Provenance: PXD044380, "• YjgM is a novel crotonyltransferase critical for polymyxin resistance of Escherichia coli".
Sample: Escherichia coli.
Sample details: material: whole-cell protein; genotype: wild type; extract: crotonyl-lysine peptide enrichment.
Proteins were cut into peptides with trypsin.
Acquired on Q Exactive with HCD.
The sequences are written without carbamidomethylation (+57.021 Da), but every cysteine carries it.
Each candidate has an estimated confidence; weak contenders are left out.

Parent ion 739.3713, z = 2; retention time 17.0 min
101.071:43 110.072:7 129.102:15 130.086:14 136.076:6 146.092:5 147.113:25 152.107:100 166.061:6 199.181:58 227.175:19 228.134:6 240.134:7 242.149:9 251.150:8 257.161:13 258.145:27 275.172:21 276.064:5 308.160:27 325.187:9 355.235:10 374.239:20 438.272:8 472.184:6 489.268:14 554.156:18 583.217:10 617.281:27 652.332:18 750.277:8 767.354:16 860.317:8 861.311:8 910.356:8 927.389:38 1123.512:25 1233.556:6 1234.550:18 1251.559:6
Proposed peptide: LLQK(+68.03)CDYDVQK
Assignment confidence: 99%
Modifications: crotonylation on K4; Molecular formula: C65H104N16O21S; Monoisotopic mass: 1476.7283 Da; Precursor mass error: -0.1 ppm; Explained intensity: 72%; Bonds covered: 9 of 10; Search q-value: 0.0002; Source protein: ATP-dependent Clp protease ATP-binding subunit ClpX (clpX, P0A6H3); Taxon: Escherichia coli; Observed mass: 1476.728 Da
Ion assignments:
101.071	imm Q
129.102	y1-H2O
130.086	y1-NH3
136.076	imm Y
147.113	y1
199.181	a2
227.175	b2
228.134	int VQ
242.149	int LQ
257.161	y2-H2O
258.145	y2-NH3
275.172	y2
276.064	int CD
325.187	int QK(+68.03)
355.235	b3
374.239	y3
438.272	int LQK(+68.03)
472.184	int K(+68.03)CD
489.268	y4
554.156	int CDYD
617.281	y9-H2O^2
652.332	y5
767.354	y6
910.356	y7-NH3
927.389	y7
1123.512	y8
1233.556	y9-H2O
1234.550	y9-NH3
1251.559	y9